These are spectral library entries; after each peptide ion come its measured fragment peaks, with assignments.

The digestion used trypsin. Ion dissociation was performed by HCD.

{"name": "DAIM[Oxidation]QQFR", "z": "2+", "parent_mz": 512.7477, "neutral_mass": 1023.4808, "mz": [725.339,661.342,578.304,330.246,159.076,187.071,175.118,300.156,838.424,237.122,322.188,120.081,450.242,774.425,363.173,180.101,387.716,215.139,329.244,561.278,419.716,219.149,644.314,303.433,777.377,129.102,147.113,579.299,254.149,136.076,263.105,157.133,708.305,919.445,331.174,480.749,261.128,197.128,760.385,130.086,276.102,634.315,127.208,282.144,200.138,186.124,141.065,147.077,855.444,201.122,234.146,166.086,189.086,244.099,240.097,229.119,187.109,247.145], "int": [100,85,80,41,41,35,27,27,25,24,24,23,23,22,22,20,17,16,15,15,14,13,13,13,12,12,11,10,10,9,9,9,6,6,5,5,5,5,5,5,4,4,4,4,4,4,4,4,3,3,3,3,3,3,3,3,3,3], "label": ["y5","y5-CH4SO","y4","","a2","b2","y1","b3","y6","","y2","imm(F)","y3","y6-CH4SO","y5^2","","y6-CH4SO^2","","","y4-NH3","y6^2","","","","","","","","","","","","","","y5-CH4SO^2","parent-CH4SO^2","int IM[Oxidation]","","","","int M[Oxidation]Q","","","b3-H2O","","","","","","","","","","","","","",""]}
Estimated confidence: confident

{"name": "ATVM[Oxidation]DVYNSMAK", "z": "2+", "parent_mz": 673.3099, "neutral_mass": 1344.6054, "mz": [927.420,713.327,1074.457,227.175,1010.457,254.149,199.180,812.396,893.401,129.102,147.112,362.136,166.086,173.092,1120.531,1004.438,550.266,587.267,255.145,201.123,145.097,1021.463,218.149,829.402,629.380,436.221,183.112,136.075,173.128,228.134,555.265,1109.525,155.081,537.725,175.119,247.110,263.070,664.312,505.729,1056.523,1173.518,185.165,120.081,130.086,537.291,215.138,940.437,641.306,720.382,651.306,349.191,601.330,286.141,200.140,779.360,226.155,719.378,211.108,847.425,663.827,358.143,187.108,216.098,957.466], "int": [100,83,74,57,55,50,45,43,39,35,32,30,29,29,28,23,22,22,21,20,20,20,19,19,18,18,18,18,18,17,17,17,16,16,16,16,15,15,15,14,14,14,13,13,13,12,12,12,11,10,10,10,10,10,9,9,9,9,8,8,8,8,8,8], "label": ["y8","y6","y9","","y9-CH4SO","b3-H2O","","y7","","y1-H2O","y1","int VM[Oxidation]D","","b2","","","y5","y10^2","","y2-NH3","a2","","y2","","","y4","","imm(Y)","","","y10-CH4SO^2","y10-CH4SO","b2-H2O","","","int VM[Oxidation]","int M[Oxidation]D","","","","y10","","","y1-NH3","","","","parent-CH4SO^2","","","y3","","","y2-H2O","","","","","","","","","",""]}
Estimated confidence: confident

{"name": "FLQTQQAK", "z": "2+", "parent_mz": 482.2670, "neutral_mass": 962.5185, "mz": [120.081,233.165,644.301,703.374,322.653,686.347,575.315,191.117,129.102,219.113,745.346,685.362,261.160,816.460,147.113,343.184,547.247,175.119,364.172,576.304,437.706,136.075,701.325,373.176,346.207,640.833,755.328,320.158,418.204,457.238,474.265,749.395,329.182,130.086,218.150,746.340,126.921,126.932,153.102,540.242,158.093,378.171,668.340,670.368,689.365,242.149,358.172,230.112,456.259,734.364,788.429,249.123,274.155,202.396,143.135], "int": [100,67,64,45,41,34,33,32,27,27,23,16,13,12,12,12,11,10,10,10,9,7,4,4,4,4,4,4,4,4,4,4,4,4,4,4,3,3,3,3,3,3,3,3,3,3,3,3,3,3,2,2,2,2,2], "label": ["imm(F)","a2","","y6","","y6-NH3","y5","","y1-H2O","","","y6-H2O","b2","y7","y1","y6-H2O^2","","","","","","","","","y3","","","","","y4-NH3","y4","","y3-NH3","y1-NH3","y2","","","","","","","","","","","int LQ","int QTQ","int QT","y4-H2O","","","","","",""]}
Estimated confidence: confident